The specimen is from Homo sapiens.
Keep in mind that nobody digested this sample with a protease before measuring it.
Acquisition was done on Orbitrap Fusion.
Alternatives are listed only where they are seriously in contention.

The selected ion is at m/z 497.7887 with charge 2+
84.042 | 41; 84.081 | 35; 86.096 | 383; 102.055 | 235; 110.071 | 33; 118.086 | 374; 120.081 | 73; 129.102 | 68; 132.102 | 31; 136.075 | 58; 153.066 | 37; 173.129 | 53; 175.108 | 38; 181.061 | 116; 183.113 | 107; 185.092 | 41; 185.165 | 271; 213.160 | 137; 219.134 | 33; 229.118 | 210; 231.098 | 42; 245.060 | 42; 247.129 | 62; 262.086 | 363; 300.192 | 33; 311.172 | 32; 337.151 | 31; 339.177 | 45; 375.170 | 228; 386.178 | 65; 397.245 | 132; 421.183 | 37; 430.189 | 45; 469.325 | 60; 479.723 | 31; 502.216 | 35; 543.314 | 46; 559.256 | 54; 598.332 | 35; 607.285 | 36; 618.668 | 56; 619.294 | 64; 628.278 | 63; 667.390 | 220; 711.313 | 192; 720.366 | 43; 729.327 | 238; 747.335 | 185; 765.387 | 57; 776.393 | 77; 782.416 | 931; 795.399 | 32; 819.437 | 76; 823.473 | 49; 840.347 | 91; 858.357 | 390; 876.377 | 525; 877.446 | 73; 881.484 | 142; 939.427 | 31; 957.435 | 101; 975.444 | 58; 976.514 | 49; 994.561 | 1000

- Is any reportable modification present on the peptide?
  No modification to report.

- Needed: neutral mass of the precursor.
  In daltons, 993.563, from (m/z − 1.00728) × 2.

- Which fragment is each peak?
  132.102 is y1+; 300.192 is y3+; 397.245 is y4+; 667.390 is y6+; 782.416 is y7+; 881.484 is y8+; 213.160 is b2+; 598.332 is b5+; 765.387 is y7-NH3+; 185.165 is a2+; 386.178 is int(DNR); 86.096 is imm. L/I

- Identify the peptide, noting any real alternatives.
  LVDNRPPAL
Match confidence: 99%
Likely also present: NM(ox)LPSSTEV (2+), giving 118.086 is y1+; 247.129 is y2+; 262.086 is b2+; 375.170 is b3+; 559.256 is b5+; 619.294 is y6+; 747.335 is b7+; 876.377 is b8+